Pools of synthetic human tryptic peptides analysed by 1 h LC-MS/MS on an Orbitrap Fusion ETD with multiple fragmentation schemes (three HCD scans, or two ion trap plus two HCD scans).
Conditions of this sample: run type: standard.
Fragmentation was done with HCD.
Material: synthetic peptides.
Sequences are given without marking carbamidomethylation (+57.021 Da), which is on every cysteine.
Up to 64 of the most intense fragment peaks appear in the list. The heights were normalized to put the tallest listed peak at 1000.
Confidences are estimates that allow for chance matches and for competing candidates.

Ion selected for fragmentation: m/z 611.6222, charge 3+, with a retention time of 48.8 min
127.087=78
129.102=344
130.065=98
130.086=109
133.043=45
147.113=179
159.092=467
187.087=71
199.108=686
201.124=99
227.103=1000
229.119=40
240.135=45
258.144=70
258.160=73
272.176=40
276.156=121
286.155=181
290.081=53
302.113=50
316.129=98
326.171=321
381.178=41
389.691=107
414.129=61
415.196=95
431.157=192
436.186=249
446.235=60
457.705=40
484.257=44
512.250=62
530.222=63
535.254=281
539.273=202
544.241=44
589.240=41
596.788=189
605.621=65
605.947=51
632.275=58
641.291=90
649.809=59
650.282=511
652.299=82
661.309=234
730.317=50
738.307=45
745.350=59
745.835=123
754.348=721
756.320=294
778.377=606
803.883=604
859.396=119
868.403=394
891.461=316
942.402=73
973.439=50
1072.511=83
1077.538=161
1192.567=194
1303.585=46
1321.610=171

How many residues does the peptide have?
Residue count: 14.

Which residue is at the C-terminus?
That is lysine (K).

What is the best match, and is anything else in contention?
PEVWEDWLKDVCEK
Estimated probability: 99%

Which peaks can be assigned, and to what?
227.103  b2
754.348  y11^2+
199.108  a2
778.377  y6
803.883  y12^2+
650.282  y5
159.092  W immonium
868.403  y13^2+
129.102  y1-H2O
326.171  b3
891.461  y7
756.320  b6
535.254  y4
436.186  y3
661.309  y10^2+
539.273  y8^2+
1192.567  y9
431.157  internal WED
596.788  y9^2+
286.155  internal VW
147.113  y1
1321.610  y10
1077.538  y8
745.835  y11-NH3^2+
276.156  y2
859.396  y13-H2O^2+
130.086  y1-NH3
389.691  y6^2+
201.124  internal EV-CO
316.129  internal WE
415.196  internal EVW
641.291  b5
652.299  y10-H2O^2+
258.160  internal VW-CO
942.402  b7
258.144  y2-H2O
605.621  precursor-H2O^3+
530.222  internal VWED
512.250  b4
446.235  y7^2+
745.350  y11-H2O^2+
649.809  b10^2+
632.275  y5-H2O
290.081  internal CE
605.947  precursor-NH3^3+
302.113  internal DW
738.307  b6-H2O
133.043  C(cam) immonium
544.241  internal EVWE
484.257  a4
381.178  y6-NH3^2+
229.119  internal EV

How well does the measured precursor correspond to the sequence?
From the calculated m/z, 611.6223, an error of -0.2 ppm follows.

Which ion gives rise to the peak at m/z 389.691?
For m/z 389.691, the assignment is y6^2+: the last 6 residues (KDVCEK), charge 2+.